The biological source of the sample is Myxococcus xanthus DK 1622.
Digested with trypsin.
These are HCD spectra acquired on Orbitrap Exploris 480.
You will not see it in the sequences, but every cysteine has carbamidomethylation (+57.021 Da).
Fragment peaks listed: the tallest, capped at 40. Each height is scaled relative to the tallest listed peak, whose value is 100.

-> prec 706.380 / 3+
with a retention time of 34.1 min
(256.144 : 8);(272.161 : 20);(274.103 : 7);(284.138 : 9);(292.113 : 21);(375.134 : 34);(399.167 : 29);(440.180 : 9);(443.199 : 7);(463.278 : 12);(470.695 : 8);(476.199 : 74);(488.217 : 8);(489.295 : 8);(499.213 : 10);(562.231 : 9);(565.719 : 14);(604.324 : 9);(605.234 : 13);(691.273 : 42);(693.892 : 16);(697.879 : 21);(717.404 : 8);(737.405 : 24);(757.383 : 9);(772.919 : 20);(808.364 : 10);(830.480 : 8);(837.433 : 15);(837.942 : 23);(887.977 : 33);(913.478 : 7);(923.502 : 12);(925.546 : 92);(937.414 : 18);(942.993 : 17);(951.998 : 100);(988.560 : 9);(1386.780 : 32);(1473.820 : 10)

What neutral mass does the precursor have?
It comes to 2116.118 Da, via (m/z − 1.00728) × 3.

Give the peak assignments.
489.295 (y3 +RWK), 604.324 (y4 +D), 717.404 (y5 +L), 830.480 (y6 +L), 988.560 (y8 +SA), 1386.780 (y12), 693.892 (y12^2), 1473.820 (y13 +S), 737.405 (y13^2), 772.919 (y14^2 +A), 837.433 (y15^2 +E), 887.977 (y16^2 +T), 923.502 (y17^2 +A), 951.998 (y18^2 +G), 272.161 (b3 +TIG), 942.993 (y18-H2O^2)

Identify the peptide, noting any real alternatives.
TIGATEASPTSLSALLDRWK - almost certain

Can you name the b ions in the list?
b3.

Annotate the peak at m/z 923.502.
m/z: 923.502 | Ion: y17^2 | Description: the last 17 residues (ATEASPTSLSALLDRWK), charge 2+

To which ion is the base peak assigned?
The peak at m/z 951.998 is the ion y18^2, which here means the last 18 residues (GATEASPTSLSALLDRWK), charge 2+.